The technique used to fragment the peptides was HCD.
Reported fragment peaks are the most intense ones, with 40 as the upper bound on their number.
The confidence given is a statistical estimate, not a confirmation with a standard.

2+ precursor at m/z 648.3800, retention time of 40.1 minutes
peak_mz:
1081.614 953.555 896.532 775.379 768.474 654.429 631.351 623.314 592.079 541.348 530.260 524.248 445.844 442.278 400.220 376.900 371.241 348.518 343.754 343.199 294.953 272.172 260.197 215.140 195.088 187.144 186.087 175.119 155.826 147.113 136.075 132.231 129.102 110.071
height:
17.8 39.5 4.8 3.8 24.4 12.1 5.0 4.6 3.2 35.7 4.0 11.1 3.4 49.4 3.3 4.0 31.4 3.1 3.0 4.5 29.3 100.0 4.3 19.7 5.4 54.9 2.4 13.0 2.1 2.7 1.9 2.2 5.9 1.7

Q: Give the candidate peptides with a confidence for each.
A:
1) TLQGQNLVAVPR | 90%

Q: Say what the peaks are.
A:
| m/z | ion |
|---|---|
| 272.172 | y2 |
| 187.144 | a2 |
| 442.278 | y4 |
| 953.555 | y9 |
| 541.348 | y5 |
| 371.241 | y3 |
| 768.474 | y7 |
| 215.140 | b2 |
| 1081.614 | y10 |
| 175.119 | y1 |
| 654.429 | y6 |
| 896.532 | y8 |
| 343.199 | b3 |
| 400.220 | b4 |
| 186.087 | int QG |

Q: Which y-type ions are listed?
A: y1, y2, y3, y4, y5, y6, y7, y8, y9 and y10.

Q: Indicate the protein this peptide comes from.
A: Interleukin-36 gamma (IL36G, Q9NZH8), residues 36 to 47.

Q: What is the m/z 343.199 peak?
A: The ion b3 gives the peak at m/z 343.199; it corresponds to the first 3 residues (TLQ), charge 1+.